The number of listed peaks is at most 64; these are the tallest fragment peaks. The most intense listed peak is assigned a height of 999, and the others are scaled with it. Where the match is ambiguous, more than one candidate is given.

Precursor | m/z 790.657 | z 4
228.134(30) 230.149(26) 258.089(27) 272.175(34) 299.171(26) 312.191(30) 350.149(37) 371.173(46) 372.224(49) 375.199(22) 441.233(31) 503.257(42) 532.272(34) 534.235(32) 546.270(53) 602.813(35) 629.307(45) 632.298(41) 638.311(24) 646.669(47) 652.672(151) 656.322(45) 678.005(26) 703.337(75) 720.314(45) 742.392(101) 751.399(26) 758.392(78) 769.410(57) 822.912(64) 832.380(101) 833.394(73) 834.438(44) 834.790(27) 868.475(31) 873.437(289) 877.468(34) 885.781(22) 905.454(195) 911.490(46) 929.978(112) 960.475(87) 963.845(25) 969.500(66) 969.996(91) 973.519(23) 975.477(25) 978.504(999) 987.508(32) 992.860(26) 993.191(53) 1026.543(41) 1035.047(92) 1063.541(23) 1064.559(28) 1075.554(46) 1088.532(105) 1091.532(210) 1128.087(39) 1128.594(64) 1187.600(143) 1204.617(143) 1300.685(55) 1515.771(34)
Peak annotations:
228.13	internal VQ
230.15	b2
258.09	internal PC[Carbamidomethyl]
312.19	internal PLT
350.15	internal YW
371.17	internal PC[Carbamidomethyl]I
372.22	b4
375.20	y3
441.23	internal PLTE
503.26	y4
534.24	internal PC[Carbamidomethyl]IY
546.27	b9++
602.81	b10++
629.31	b6
632.30	y5
652.67	y17+++
656.32	internal PLTESQ
703.34	y6
720.31	internal PC[Carbamidomethyl]IYW
742.39	b7
832.38	y7
833.39	internal PC[Carbamidomethyl]IYWL
873.44	y15++
877.47	a8
905.45	b8
929.98	y16++
960.48	y8
969.50	y17-H2O++
970.00	y17-NH3++
978.50	y17++
1035.05	y18++
1063.54	a9
1064.56	a9 isotope
1088.53	y9
1091.53	b9
1128.09	y19++
1128.59	y19++ isotope
1187.60	y10
1204.62	b10
1300.69	y11
Best candidate: TKAAPC[Carbamidomethyl]IYWLPLTESQIVQKEAEQAER, probability 99%
PTMs: carbamidomethylation on C6
Monoisotopic mass: 3158.6070 Da
Matched intensity: 81%
Cleavages seen: 18 of 26
Taxon: Mus musculus
Precursor neutral mass: 3158.599 Da
Order taken from the database: T1-K2, P5-C6, T13-Q16, A25-R27

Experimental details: Taxon: Mus musculus. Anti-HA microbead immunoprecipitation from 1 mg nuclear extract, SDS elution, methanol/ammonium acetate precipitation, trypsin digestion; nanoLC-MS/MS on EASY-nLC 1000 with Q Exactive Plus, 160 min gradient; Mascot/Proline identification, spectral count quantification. The sample: strain: E14TG2a embryonic stem cells; material: nuclear extract; genotype: 3xHA-E2F6 expressing; treatment: anti-HA immunoprecipitation. Which instrument? Q Exactive Plus.